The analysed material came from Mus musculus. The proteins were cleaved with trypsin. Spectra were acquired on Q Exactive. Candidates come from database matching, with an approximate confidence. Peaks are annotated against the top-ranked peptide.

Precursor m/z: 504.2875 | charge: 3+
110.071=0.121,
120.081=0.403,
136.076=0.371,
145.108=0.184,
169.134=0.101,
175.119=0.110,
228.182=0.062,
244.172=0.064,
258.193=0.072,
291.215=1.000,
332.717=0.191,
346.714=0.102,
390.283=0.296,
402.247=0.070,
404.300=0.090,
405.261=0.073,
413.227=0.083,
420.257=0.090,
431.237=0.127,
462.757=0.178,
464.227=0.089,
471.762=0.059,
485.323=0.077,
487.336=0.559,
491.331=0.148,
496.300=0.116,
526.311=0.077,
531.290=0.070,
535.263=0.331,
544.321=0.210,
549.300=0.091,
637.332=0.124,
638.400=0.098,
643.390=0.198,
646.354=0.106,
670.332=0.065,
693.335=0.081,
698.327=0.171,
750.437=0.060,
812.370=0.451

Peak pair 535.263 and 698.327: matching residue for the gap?
Gap 163.064: tyrosine (Y), residue mass 163.063.

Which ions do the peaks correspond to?
  291.215 y1
  390.283 y2
  487.336 y3
  244.172 y3²⁺
  464.227 b3
  535.263 b4
  698.327 b5
  812.370 b6
  544.321 y9-NH3²⁺
  670.332 a5
  120.081 immonium F
  136.076 immonium Y
  145.108 cleaved tag

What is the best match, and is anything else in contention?
[iTRAQ4plex]-DFGAYNIVPVK[iTRAQ4plex] 0.99

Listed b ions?
b3, b4, b5 and b6.

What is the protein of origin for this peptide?
Predicted gene 15229 (Gm15229, A0ABJ3HNY8), residues 78 to 88.